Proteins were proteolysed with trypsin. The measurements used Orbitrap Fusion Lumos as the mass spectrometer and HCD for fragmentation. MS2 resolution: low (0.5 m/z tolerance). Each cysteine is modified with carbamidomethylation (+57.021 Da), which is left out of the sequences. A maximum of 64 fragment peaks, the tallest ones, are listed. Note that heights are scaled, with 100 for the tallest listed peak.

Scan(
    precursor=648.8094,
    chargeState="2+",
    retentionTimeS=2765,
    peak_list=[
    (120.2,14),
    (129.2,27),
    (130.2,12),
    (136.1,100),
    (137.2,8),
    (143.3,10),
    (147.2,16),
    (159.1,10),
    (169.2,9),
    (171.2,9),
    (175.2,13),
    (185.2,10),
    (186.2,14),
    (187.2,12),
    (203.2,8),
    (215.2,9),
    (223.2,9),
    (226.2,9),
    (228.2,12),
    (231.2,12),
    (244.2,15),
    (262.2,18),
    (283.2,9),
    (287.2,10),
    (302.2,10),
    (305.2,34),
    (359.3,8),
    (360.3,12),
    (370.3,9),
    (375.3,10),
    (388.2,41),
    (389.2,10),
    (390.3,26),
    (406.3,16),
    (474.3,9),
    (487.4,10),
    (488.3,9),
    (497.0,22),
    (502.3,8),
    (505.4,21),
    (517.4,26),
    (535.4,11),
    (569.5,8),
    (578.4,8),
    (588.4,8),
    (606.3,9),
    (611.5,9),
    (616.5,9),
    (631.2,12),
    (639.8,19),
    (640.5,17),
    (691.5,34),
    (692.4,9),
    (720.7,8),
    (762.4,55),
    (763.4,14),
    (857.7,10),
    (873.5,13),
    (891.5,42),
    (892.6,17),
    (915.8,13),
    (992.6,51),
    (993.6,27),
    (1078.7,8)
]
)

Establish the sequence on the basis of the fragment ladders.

From precursor m/z 648.8094 and charge 2+, the neutral mass comes to 1295.604 Da.

y fragments, read from the C-terminus, starting with one water and one proton (19.018):
y1 147.2: +128.2 = K/Q
y2 262.2: +115.0 = D
y3 390.3: +128.1 = K/Q
y4 505.4: +115.1 = D
y5 691.5: +186.1 = W
y6 762.4: +70.9 = A
y7 891.5: +129.1 = E
y8 992.6: +101.1 = T
Whole peptide (MH+) minus the last y ion: 304.0 = an open gap

b ladder, read from the N-terminal end, beginning with a proton (1.007):
b? 305.2: +304.2 = an open gap
b? 406.3: +101.1 = T
b? 535.4: +129.1 = E
b? 606.3: +70.9 = A

Partial sequence: <304.2>TEAWD(K/Q)D(K/Q).

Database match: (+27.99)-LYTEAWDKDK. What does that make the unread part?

Gap 304.2 -> (+27.99)-LY (304.142)
The whole peptide comes to 1295.603 Da, against 1295.604 measured.

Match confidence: probable, 90%
Assigned peaks:
| m/z | ion |
|---|---|
| 129.2 | y1-H2O+ |
| 136.1 | immonium Y |
| 147.2 | y1+ |
| 159.1 | immonium W |
| 244.2 | y2-H2O+ |
| 262.2 | y2+ |
| 287.2 | b2-H2O+ |
| 305.2 | b2+ |
| 388.2 | b3-H2O+ |
| 389.2 | b3-H2O+ M+1 |
| 390.3 | y3+ |
| 406.3 | b3+ |
| 497.0 | y8++ |
| 505.4 | y4+ |
| 517.4 | b4-H2O+ |
| 535.4 | b4+ |
| 578.4 | y9++ or a5+ |
| 588.4 | b5-H2O+ |
| 606.3 | b5+ |
| 639.8 | prec-H2O++ |
| 691.5 | y5+ |
| 692.4 | y5+ M+1 |
| 762.4 | y6+ |
| 763.4 | y6+ M+1 |
| 873.5 | y7-H2O+ |
| 891.5 | y7+ |
| 892.6 | y7+ M+1 |
| 992.6 | y8+ |
| 993.6 | y8+ M+1 |